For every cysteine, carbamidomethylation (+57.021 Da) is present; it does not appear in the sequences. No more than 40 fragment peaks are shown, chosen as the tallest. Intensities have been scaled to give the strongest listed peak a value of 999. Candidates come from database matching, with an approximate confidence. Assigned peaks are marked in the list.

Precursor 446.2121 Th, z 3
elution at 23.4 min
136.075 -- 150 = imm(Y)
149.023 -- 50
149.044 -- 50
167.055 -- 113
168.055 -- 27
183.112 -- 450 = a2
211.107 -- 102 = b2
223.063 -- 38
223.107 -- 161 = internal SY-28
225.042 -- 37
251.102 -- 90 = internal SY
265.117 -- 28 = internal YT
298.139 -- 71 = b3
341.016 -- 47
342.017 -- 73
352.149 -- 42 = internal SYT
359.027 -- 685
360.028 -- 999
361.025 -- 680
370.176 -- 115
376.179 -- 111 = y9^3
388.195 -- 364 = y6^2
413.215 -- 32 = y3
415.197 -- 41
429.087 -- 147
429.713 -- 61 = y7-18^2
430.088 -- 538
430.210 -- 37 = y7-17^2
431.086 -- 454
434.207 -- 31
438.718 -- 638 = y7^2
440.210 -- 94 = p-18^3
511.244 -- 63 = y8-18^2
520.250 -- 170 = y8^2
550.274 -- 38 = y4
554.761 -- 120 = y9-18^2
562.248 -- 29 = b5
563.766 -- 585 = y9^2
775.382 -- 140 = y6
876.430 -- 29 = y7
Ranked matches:
1. (-17.03)-QVSYTPQHHEK: 99%
Modified residues: cyclisation to pyroglutamate on the N-terminus | Molecular formula: C59H85N17O19 | Error: -4.7 ppm | Share of listed intensity explained: 47% | Protein: IQ motif and ubiquitin-like domain-containing protein (IQUB, Q8NA54) | Location: 87-97 | Taxon: Homo sapiens

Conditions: The sample was obtained from Homo sapiens. Enzymatic digestion was performed using trypsin. Precursor fragmentation: HCD.